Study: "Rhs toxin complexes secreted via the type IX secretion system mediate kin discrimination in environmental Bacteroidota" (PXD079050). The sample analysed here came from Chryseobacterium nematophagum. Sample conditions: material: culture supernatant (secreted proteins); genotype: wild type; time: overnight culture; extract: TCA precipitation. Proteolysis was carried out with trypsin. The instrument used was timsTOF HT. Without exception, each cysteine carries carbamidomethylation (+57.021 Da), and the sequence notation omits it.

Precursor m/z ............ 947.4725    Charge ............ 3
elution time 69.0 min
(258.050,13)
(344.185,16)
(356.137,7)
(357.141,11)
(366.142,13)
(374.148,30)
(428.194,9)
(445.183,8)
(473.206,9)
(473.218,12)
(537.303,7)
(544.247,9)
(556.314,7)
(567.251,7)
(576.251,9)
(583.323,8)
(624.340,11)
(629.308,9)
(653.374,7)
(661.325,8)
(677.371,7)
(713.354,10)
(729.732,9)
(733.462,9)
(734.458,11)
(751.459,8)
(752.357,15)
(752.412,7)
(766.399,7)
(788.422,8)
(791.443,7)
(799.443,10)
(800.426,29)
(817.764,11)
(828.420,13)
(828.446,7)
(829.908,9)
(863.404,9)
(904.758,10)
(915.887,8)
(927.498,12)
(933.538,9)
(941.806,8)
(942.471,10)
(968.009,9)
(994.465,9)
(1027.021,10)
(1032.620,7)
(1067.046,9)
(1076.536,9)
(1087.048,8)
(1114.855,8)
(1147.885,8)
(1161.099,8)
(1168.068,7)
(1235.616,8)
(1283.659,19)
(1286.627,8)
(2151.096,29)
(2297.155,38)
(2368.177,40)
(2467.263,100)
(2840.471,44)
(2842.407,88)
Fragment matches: 624.34: y12^2 | 2297.16: y21 | 2368.18: y22 | 2467.26: y23 | 1283.66: y24^2 | 374.15: b3 | 473.22: b4 | 544.25: b5 | 1067.05: y20-17^2 | 258.05: b2-17 | 356.14: b3-18 | 941.81: precursor-17^3
Candidates, best first: {"CNVVAFDIVELMDSPMAKPSAFLASK": 0.60, "none of these": 0.40}